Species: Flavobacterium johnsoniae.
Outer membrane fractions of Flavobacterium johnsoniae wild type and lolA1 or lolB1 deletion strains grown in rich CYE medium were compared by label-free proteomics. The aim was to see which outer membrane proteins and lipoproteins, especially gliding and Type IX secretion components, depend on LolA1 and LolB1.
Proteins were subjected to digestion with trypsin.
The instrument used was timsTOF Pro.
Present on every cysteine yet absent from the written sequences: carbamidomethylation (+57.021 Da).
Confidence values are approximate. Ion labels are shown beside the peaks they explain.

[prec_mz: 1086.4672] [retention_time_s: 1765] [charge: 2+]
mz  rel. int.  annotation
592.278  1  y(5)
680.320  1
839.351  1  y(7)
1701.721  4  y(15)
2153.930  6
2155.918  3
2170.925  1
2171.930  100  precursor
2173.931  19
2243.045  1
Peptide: QGVDAPYSCQGGICSSCLGR
Match probability: 0.60
Next best: nothing close
Neutral mass: 2170.920 Da